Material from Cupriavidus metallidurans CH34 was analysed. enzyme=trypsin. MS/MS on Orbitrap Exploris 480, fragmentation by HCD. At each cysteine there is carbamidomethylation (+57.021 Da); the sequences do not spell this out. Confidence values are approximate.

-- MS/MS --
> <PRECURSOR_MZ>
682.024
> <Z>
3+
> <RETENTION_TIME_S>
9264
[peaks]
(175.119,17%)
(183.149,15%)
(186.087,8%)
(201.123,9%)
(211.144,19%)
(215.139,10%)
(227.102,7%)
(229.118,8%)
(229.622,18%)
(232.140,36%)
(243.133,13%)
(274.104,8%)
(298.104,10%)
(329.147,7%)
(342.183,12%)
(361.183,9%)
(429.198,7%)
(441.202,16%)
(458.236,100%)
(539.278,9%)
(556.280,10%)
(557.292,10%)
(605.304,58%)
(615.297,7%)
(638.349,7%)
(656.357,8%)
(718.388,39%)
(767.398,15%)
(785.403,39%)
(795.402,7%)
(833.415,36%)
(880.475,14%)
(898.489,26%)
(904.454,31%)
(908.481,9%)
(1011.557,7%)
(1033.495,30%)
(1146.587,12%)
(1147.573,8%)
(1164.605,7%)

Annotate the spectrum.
{"175.119": "y1 +R", "232.140": "y2 +G", "361.183": "y3 +E", "458.236": "y4 +P", "229.622": "y4^2+", "605.304": "y5 +F", "718.388": "y6 +L", "833.415": "y7 +D", "904.454": "y8 +A", "1033.495": "y9 +E", "1146.587": "y10 +I", "557.292": "b6", "656.357": "b7 +V", "785.403": "b8 +E", "898.489": "b9 +I", "539.278": "b6-H2O", "638.349": "b7-H2O", "767.398": "b8-H2O", "880.475": "b9-H2O", "201.123": "internal VE-CO", "215.139": "internal LT", "227.102": "internal PE", "229.118": "internal VE", "243.133": "internal EI", "274.104": "internal TGD", "429.198": "internal IEAD"}

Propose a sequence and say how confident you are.
LGLTGDVEIIEADLFPEGR
Certainty: 99%
Also possible: -

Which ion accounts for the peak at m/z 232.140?
The peak at m/z 232.140 belongs to y2, i.e. the last 2 residues (GR), charge 1+.

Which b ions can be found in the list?
b6, b7, b8 and b9.